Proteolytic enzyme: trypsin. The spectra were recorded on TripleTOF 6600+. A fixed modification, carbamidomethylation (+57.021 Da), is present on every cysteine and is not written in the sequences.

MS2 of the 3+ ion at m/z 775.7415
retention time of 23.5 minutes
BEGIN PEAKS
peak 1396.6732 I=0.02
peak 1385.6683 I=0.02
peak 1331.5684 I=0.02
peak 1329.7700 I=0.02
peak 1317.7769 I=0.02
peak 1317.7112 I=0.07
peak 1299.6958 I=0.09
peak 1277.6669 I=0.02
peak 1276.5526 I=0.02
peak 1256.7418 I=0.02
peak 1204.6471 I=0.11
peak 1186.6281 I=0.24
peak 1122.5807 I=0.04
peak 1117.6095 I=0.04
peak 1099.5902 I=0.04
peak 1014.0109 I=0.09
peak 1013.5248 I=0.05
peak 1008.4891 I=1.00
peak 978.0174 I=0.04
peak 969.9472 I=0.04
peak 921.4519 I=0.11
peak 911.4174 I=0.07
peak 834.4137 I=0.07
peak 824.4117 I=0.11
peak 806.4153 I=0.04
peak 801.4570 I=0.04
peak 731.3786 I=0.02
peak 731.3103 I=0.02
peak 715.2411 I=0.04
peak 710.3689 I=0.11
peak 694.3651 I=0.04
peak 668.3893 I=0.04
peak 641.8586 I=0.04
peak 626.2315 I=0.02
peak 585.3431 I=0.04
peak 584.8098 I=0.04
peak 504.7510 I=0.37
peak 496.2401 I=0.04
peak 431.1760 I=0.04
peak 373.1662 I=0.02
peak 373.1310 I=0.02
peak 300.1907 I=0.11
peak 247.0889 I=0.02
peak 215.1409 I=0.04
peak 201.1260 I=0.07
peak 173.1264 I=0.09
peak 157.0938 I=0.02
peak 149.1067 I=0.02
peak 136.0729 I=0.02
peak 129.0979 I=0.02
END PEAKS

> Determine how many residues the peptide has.
A total of 21 residues.

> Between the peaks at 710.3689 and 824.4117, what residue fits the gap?
The separation is 114.0428, consistent with asparagine (N) at residue mass 114.0429.

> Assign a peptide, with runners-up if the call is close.
SLVALTTDKTSSIPSNCYLVR
Conf.: very high, 99%

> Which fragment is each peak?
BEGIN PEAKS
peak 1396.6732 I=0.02 [y12]
peak 1385.6683 I=0.02 [none]
peak 1331.5684 I=0.02 [none]
peak 1329.7700 I=0.02 [none]
peak 1317.7769 I=0.02 [none]
peak 1317.7112 I=0.07 [b13]
peak 1299.6958 I=0.09 [b13-H2O]
peak 1277.6669 I=0.02 [none]
peak 1276.5526 I=0.02 [none]
peak 1256.7418 I=0.02 [none]
peak 1204.6471 I=0.11 [b12]
peak 1186.6281 I=0.24 [b12-H2O]
peak 1122.5807 I=0.04 [none]
peak 1117.6095 I=0.04 [b11]
peak 1099.5902 I=0.04 [b11-H2O]
peak 1014.0109 I=0.09 [none]
peak 1013.5248 I=0.05 [y18²⁺]
peak 1008.4891 I=1.00 [y8]
peak 978.0174 I=0.04 [y17²⁺]
peak 969.9472 I=0.04 [none]
peak 921.4519 I=0.11 [y16²⁺]
peak 911.4174 I=0.07 [none]
peak 834.4137 I=0.07 [none]
peak 824.4117 I=0.11 [y6]
peak 806.4153 I=0.04 [none]
peak 801.4570 I=0.04 [none]
peak 731.3786 I=0.02 [none]
peak 731.3103 I=0.02 [none]
peak 715.2411 I=0.04 [none]
peak 710.3689 I=0.11 [y5]
peak 694.3651 I=0.04 [none]
peak 668.3893 I=0.04 [b7-H2O]
peak 641.8586 I=0.04 [none]
peak 626.2315 I=0.02 [none]
peak 585.3431 I=0.04 [none]
peak 584.8098 I=0.04 [none]
peak 504.7510 I=0.37 [y8²⁺]
peak 496.2401 I=0.04 [y8-NH3²⁺]
peak 431.1760 I=0.04 [none]
peak 373.1662 I=0.02 [none]
peak 373.1310 I=0.02 [none]
peak 300.1907 I=0.11 [b3]
peak 247.0889 I=0.02 [none]
peak 215.1409 I=0.04 [internal LT]
peak 201.1260 I=0.07 [b2]
peak 173.1264 I=0.09 [a2]
peak 157.0938 I=0.02 [none]
peak 149.1067 I=0.02 [none]
peak 136.0729 I=0.02 [Imm-Y]
peak 129.0979 I=0.02 [none]
END PEAKS

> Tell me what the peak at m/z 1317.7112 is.
m/z 1317.7112 = b13; the first 13 residues (SLVALTTDKTSSI), charge 1+.

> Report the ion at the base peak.
m/z 1008.4891 represents y8, namely the last 8 residues (PSNCYLVR), charge 1+.